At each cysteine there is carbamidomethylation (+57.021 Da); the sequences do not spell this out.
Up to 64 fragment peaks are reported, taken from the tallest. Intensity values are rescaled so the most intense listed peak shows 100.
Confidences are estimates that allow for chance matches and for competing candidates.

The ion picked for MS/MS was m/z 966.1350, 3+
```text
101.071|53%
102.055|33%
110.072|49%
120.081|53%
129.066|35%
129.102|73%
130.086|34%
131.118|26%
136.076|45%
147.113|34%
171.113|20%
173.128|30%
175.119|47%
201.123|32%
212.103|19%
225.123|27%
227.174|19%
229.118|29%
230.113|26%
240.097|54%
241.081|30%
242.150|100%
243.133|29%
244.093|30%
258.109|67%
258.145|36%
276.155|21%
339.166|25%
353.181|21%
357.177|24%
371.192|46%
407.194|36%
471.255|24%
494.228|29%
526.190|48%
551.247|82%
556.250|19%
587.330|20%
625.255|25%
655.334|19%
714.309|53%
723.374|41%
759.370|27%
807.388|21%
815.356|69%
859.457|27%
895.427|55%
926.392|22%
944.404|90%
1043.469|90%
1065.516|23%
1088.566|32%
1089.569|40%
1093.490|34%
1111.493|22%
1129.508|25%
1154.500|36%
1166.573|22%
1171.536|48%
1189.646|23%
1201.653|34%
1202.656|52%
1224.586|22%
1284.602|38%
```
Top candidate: EQNGDVKEAASILQELQVETYGSMEK (prob. 99%)
Modifications: none
Elemental formula: C122H198N32O47S
Calculated mass: 2895.3808 Da
Precursor error: +0.8 ppm
Intensity explained: 68%
From protein: 26S proteasome non-ATPase regulatory subunit 12 (PSMD12, O00232)
Measured neutral mass: 2895.383 Da
Peak assignments:
```text
101.071|53% "immonium Q"
102.055|33% "a1"
110.072|49% "?"
120.081|53% "?"
129.066|35% "?"
129.102|73% "y1-H2O"
130.086|34% "y1-NH3"
131.118|26% "?"
136.076|45% "immonium Y"
147.113|34% "y1"
171.113|20% "?"
173.128|30% "internal-SI-CO"
175.119|47% "?"
201.123|32% "internal-SI"
212.103|19% "?"
225.123|27% "internal-EL-H2O"
227.174|19% "internal-IL"
229.118|29% "internal-VE"
230.113|26% "a2"
240.097|54% "b2-H2O"
241.081|30% "b2-NH3"
242.150|100% "internal-LQ"
243.133|29% "internal-EL"
244.093|30% "?"
258.109|67% "b2"
258.145|36% "y2-H2O"
276.155|21% "y2"
339.166|25% "internal-QVE-H2O"
353.181|21% "internal-LQE-H2O"
357.177|24% "internal-QVE"
371.192|46% "internal-LQE"
407.194|36% "y3"
471.255|24% "?"
494.228|29% "y4"
526.190|48% "b5-H2O"
551.247|82% "y5"
556.250|19% "b11-H2O++"
587.330|20% "?"
625.255|25% "b6-H2O"
655.334|19% "?"
714.309|53% "y6"
723.374|41% "?"
759.370|27% "?"
807.388|21% "?"
815.356|69% "y7"
859.457|27% "?"
895.427|55% "?"
926.392|22% "y8-H2O"
944.404|90% "y8"
1043.469|90% "y9"
1065.516|23% "?"
1088.566|32% "?"
1089.569|40% "?"
1093.490|34% "?"
1111.493|22% "b11-H2O"
1129.508|25% "b11"
1154.500|36% "y10-NH3"
1166.573|22% "?"
1171.536|48% "y10"
1189.646|23% "?"
1201.653|34% "?"
1202.656|52% "?"
1224.586|22% "b12-H2O"
1284.602|38% "y11"
```

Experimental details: This one is from Homo sapiens. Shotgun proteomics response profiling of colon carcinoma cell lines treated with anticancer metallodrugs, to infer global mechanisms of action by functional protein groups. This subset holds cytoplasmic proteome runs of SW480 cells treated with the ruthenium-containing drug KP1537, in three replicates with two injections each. Conditions of this sample: strain: SW480; material: colon carcinoma cells; treatment: KP1537; extract: cytoplasmic fraction; method: shotgun LC-MS/MS, Q Exactive. Digestion: trypsin. Fragmentation by HCD.